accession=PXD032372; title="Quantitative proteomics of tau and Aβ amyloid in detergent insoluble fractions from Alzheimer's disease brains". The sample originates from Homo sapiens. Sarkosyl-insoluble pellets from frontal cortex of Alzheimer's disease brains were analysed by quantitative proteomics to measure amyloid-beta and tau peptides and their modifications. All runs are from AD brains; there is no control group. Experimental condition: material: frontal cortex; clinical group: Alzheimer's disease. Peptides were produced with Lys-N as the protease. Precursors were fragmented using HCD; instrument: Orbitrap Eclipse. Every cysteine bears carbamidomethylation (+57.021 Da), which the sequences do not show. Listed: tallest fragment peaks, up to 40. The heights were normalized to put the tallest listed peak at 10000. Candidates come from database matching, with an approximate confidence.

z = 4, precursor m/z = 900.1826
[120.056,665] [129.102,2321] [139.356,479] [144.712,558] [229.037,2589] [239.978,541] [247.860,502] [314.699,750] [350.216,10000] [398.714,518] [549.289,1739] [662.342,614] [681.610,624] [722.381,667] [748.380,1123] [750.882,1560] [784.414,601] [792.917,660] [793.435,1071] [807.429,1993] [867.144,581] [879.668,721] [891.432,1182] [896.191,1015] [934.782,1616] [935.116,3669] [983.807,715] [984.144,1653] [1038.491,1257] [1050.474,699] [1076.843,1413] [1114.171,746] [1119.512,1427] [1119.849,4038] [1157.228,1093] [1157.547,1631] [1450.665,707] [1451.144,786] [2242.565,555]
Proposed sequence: KIEDYFPEFARYTTPEDATPEPGEDPRVTRA
Reliability: fairly high
Precursor mass error: -1.3 ppm
Share of listed intensity explained: 48%
Cleavages seen: 7 of 30
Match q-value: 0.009
Protein: Guanine nucleotide-binding protein G(s) subunit alpha isoforms short (GNAS, P63092)
Protein positions: 307-337
Observed mass: 3596.701 Da
What each peak is: 350.216 [y6²⁺], 1119.849 [y29³⁺ isotope], 935.116 [y25³⁺ isotope], 549.289 [y10²⁺], 984.144 [y26³⁺ isotope], 934.782 [y25³⁺], 1119.512 [y29³⁺], 748.380 [y14²⁺], 983.807 [y26³⁺], 662.342 [y12²⁺]